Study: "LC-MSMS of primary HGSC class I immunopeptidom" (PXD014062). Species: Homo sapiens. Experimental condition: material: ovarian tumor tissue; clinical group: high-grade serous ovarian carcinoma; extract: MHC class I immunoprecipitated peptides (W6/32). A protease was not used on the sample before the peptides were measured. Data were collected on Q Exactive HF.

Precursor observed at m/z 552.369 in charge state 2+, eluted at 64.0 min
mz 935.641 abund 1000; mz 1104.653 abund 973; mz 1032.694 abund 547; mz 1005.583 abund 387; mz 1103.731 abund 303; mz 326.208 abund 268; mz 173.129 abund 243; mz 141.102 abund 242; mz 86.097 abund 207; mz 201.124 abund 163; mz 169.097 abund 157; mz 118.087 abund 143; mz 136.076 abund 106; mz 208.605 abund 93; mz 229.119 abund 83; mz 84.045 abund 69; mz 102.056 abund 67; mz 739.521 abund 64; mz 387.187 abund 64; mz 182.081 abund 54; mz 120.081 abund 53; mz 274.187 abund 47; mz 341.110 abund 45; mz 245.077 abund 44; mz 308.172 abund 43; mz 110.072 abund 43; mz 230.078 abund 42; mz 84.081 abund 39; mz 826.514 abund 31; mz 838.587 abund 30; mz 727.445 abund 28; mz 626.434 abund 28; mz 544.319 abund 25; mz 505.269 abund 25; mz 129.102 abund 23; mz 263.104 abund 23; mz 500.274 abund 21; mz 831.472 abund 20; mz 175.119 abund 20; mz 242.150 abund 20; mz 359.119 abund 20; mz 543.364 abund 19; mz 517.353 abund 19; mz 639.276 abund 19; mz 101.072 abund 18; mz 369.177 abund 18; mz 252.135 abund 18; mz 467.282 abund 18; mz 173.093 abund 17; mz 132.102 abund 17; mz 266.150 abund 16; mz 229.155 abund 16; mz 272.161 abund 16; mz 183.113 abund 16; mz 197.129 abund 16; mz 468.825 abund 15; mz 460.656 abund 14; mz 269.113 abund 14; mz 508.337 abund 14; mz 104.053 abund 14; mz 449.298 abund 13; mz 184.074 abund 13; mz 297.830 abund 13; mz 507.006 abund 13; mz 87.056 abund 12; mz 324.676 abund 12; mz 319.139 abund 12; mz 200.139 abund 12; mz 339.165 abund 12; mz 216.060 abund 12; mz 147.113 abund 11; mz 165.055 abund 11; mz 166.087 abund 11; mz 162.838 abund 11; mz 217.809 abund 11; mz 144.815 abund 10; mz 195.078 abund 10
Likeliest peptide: APPVLKRPIL
Assignment confidence: 0.99
Calculated monoisotopic mass: 1102.7226 Da; Matched intensity: 42%; Bonds covered: 6 of 9; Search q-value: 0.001; From protein: ER membrane protein complex subunit 1 (EMC1, Q8N766); Measured neutral mass: 1102.723 Da; Order not shown by the fragments: K6-I9
Peak annotations:
- 132.102: y1
- 626.434: y5
- 739.521: y6
- 838.587: y7
- 935.641: y8
- 1032.694: y9
- 169.097: b2
- 266.150: b3
- 508.337: y9-NH3++
- 141.102: a2
- 543.364: prec-H2O++
- 1103.731: prec
- 84.081: K-NH3 immonium
- 86.097: L/I immonium